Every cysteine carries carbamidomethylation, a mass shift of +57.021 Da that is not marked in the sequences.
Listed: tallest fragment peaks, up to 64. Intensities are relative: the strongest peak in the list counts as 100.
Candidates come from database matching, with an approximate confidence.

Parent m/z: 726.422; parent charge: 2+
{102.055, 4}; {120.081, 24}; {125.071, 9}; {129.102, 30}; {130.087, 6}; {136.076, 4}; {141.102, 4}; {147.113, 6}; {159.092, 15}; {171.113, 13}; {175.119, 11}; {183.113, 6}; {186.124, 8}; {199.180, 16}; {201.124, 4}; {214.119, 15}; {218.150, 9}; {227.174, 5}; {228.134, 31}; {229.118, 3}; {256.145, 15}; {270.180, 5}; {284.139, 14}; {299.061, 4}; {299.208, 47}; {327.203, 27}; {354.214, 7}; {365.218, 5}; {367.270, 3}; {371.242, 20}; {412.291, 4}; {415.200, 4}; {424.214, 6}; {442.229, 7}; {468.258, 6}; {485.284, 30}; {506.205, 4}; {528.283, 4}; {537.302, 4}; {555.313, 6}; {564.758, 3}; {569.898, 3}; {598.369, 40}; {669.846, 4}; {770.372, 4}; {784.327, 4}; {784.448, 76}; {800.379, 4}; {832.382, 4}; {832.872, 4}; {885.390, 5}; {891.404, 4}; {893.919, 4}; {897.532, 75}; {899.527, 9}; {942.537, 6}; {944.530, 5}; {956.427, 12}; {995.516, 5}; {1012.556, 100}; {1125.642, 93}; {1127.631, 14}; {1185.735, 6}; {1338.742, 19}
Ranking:
  IGGVLDLWLNPVR (confidence 99%)
Mods: none
Formula: C68H110N18O17
Bonds covered: 11 of 12
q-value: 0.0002
Protein's organism: Candida albicans
Residues the ladder does not order: P11-V12
Fragment annotation:
1012.56,y8
1125.64,y9
784.45,y6
897.53,y7
299.21,a4
598.37,y5
228.13,b3
485.28,y4
327.20,b4
371.24,y3
1338.74,y12
214.12,internal GGV
159.09,Imm-W
171.11,b2
175.12,y1
354.21,y3-NH3
555.31,b6
468.26,y4-NH3
270.18,internal GVL
528.28,internal LDLW
201.12,internal LD-CO
415.20,internal DLW
537.30,b6-H2O
229.12,internal LD

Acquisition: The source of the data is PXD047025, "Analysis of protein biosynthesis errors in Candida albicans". Species sampled: Candida albicans. The study develops mass spectrometry and bioinformatics pipelines to detect low-level amino acid misincorporation across the Candida albicans proteome. It compares a wild-type strain with an engineered strain that misincorporates leucine at high levels at CUG codons. Each lysate was split into 8 gel fractions, and the fractions were reinjected using exclusion lists. Sample conditions: strain: T0; genotype: wild type; material: cells; medium: YPD; time: exponential phase (OD 1.0-1.5). The digest was prepared with trypsin. The mass spectrometer used for acquisition was Q Exactive.